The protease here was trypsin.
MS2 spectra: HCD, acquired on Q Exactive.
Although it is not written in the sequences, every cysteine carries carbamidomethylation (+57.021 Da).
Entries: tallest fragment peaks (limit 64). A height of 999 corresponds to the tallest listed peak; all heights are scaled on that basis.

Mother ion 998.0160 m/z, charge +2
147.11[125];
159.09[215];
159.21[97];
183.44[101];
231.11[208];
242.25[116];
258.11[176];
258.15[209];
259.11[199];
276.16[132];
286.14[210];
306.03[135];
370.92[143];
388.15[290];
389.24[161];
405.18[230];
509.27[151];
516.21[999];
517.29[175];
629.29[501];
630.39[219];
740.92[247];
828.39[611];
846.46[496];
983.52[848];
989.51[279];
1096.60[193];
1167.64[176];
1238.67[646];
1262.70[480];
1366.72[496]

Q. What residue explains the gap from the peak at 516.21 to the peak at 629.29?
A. The match is leucine or isoleucine (L/I): gap 113.08, residue mass 113.08.

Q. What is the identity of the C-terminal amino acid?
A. Residue: lysine (K).

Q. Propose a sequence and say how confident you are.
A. [Gln->pyro-Glu]-QFEQLQAAIHTDLGALEK
Probability: 99%

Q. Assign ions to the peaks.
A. 147.11 [y1+], 276.16 [y2+], 389.24 [y3+], 517.29 [y5+], 630.39 [y6+], 846.46 [y8+], 983.52 [y9+], 1096.60 [y10+], 1167.64 [y11+], 1238.67 [y12+], 1366.72 [y13+], 259.11 [b2+], 388.15 [b3+], 516.21 [b4+], 629.29 [b5+], 828.39 [b7+], 258.15 [y2-H2O+], 231.11 [a2+], 989.51 [precursor-NH3++], 258.11 [EQ internal], 286.14 [DLG internal], 405.18 [FEQ internal]

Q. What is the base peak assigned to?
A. For m/z 516.21, the assignment is b4+: the first 4 residues (QFEQ), charge 1+.

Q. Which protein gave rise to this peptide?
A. MLV-related proviral Env polyprotein (P10404), residues 475 to 492; it is shared, with other genes numbering 6.

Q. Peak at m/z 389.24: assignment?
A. What appears at m/z 389.24 is y3+, namely the last 3 residues (LEK), charge 1+.